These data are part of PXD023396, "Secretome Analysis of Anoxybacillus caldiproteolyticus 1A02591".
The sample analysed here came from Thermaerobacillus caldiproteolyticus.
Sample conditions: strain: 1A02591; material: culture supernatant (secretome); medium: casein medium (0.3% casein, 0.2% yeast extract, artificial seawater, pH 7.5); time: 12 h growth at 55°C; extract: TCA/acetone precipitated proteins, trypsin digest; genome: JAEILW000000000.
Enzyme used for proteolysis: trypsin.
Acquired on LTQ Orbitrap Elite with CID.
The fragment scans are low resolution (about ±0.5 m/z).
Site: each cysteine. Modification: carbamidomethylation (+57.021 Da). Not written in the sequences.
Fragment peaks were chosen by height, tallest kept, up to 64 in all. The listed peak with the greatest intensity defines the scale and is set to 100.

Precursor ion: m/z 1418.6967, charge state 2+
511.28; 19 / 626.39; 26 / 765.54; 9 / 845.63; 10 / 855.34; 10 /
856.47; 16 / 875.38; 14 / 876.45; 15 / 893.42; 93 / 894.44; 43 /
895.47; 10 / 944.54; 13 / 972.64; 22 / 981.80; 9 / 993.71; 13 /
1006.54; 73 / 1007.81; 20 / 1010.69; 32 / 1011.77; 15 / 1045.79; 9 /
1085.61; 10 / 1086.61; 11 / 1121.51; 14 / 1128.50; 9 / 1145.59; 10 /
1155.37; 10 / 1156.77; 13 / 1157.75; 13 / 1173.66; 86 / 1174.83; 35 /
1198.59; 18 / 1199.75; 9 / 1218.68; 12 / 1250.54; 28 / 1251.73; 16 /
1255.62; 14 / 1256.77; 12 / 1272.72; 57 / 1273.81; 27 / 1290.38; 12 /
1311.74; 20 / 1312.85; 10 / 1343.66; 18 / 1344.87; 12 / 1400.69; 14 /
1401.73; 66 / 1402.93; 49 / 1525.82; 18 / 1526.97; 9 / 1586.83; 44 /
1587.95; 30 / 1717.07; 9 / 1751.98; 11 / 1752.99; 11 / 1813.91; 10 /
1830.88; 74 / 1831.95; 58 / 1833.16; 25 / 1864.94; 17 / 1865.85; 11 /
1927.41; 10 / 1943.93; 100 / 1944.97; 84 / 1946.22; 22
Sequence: VTAEVTPHHLLLCDEDIPGIDSNYK
Est. probability: 0.90
Alternative assignments: none
Modified residues: only the fixed ones
Chemical formula: C124H194N32O42S
Calculated monoisotopic mass: 2835.3749 Da
Error: +1.4 ppm
Bonds covered: 11 of 24
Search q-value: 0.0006
Source protein: Dihydroorotase (pyrC, A0A7W0BZF3)
Protein positions: 252-276
Species: Thermaerobacillus caldiproteolyticus
Observed mass: 2835.379 Da
Stretches of unproven order: V1-E4, V5-H9, C13-D14, P18-I20, S22-K25
Fragment matches:
- b17, 1943.93
- y8, 893.42
- b17 M+1, 1944.97
- b16, 1830.88
- y9, 1006.54
- b16 M+1, 1831.95
- b14, 1586.83
- y8 M+1, 894.44
- b14 M+1, 1587.95
- y11, 1250.54
- y5, 626.39
- b9 or b17 2+, 972.64
- b12, 1311.74
- y4, 511.28
- b11, 1198.59
- y16, 1864.94
- y11 M+1, 1251.73
- y8-NH3 or y15 2+, 876.45
- y8-H2O, 875.38
- y10, 1121.51
- a9, 944.54
- y21 2+, 1218.68
- y16 M+1, 1865.85
- b12 M+1, 1312.85
- b10, 1085.61
- b11 M+1, 1199.75